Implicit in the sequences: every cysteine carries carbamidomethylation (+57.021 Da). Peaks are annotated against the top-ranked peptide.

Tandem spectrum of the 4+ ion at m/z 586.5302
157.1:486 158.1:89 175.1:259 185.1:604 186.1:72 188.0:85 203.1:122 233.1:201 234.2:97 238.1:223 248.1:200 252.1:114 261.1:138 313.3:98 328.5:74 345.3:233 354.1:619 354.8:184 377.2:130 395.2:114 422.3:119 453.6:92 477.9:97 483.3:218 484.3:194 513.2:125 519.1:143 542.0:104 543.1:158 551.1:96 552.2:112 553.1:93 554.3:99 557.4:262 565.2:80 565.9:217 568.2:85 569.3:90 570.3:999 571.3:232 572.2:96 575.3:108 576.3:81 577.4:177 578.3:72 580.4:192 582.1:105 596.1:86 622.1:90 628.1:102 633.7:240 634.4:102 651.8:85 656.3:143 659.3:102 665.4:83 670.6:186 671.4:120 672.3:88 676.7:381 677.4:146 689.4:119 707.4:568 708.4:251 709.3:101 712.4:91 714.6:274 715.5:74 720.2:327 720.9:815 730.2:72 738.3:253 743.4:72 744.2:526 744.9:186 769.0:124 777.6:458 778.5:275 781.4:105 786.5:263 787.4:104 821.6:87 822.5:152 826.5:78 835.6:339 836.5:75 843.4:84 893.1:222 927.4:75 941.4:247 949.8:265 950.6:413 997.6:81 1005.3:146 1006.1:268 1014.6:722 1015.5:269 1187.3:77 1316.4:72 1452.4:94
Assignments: 313.3 [y2 +QR[+10.0083]], 483.3 [y4 +AV], 570.3 [y5 +S], 707.4 [y6 +H], 354.1 [y6++], 843.4 [y7 +K[+8.0142]], 422.3 [y7++], 777.6 [y13++], 835.6 [y14++ +D], 893.1 [y15++ +D], 949.8 [y16++ +N], 1014.6 [y17++ +E], 676.7 [y17+++], 744.2 [y19+++ +AM], 622.1 [b11++], 689.4 [y6-H2O], 656.3 [b6-H2O], 157.1 [a2], 185.1 [y1 or b2], 395.2 [y3-NH3 or b7++], 557.4 [b10++ or y14+++], 582.1 [precursor-H2O++++], 571.3 [y5 isotope], 708.4 [y6 isotope]
Proposed peptide: IAMENDDGR[+10.0083]TEEEK[+8.0142]HSAVQR[+10.0083], 99%
Modifications: a heavy SILAC label on R9, a heavy SILAC label on K14 and a heavy SILAC label on R20; Calculated monoisotopic mass: 2342.0915 Da; Mass error: +0.1 ppm; Matched intensity: 41%; From protein: Ataxin-2-like protein (ATXN2L, Q8WWM7); Residues: 313-332; Taxon: Homo sapiens; Neutral mass: 2342.092 Da

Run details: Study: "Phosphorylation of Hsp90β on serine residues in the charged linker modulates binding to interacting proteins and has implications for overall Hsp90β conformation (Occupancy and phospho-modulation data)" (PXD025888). Source species: Homo sapiens. The measurements were made on Orbitrap Fusion. Low-resolution MS/MS; allow 0.5 m/z on fragment masses.